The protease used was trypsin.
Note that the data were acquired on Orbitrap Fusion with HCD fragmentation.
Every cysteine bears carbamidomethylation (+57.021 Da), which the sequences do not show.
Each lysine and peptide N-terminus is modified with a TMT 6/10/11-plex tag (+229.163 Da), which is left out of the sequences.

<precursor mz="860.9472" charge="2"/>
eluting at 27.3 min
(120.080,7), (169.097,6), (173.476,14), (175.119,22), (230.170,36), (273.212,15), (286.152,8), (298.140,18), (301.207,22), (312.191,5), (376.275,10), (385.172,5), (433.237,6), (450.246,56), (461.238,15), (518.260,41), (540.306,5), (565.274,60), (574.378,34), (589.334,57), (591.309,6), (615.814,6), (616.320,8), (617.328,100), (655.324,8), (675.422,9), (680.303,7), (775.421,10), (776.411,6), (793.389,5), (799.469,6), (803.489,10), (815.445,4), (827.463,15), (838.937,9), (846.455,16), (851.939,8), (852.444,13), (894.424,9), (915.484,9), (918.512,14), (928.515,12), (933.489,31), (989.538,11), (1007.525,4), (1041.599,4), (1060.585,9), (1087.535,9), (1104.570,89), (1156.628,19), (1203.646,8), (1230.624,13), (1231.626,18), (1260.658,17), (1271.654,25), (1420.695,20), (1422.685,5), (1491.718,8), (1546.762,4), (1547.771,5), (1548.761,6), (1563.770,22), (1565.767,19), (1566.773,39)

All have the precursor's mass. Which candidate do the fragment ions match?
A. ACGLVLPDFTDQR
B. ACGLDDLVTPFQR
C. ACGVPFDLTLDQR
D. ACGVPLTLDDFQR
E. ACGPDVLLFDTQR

Answer: D

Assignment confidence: near certain
Fragment matches:
immonium F	120.08
y1	175.12
intact tag	230.17
a1	273.21
y2-NH3	286.15
b1	301.21
PLT internal	312.19
y3	450.25
b2	461.24
b3	518.26
PLTLD internal	540.31
y4	565.27
a4	589.33
b4	617.33
y5	680.30
y6	793.39
a6	799.47
b6	827.46
p-H2O(2+)	851.94
p-NH3(2+)	852.44
y7	894.42
b7	928.52
y8	1007.53
b8	1041.60
y9-NH3	1087.54
y9	1104.57
b9	1156.63
y10	1203.65
y11	1260.66
b10	1271.65
y12	1420.70
b12	1546.76
b12 M+1	1547.77
b12 M+2	1548.76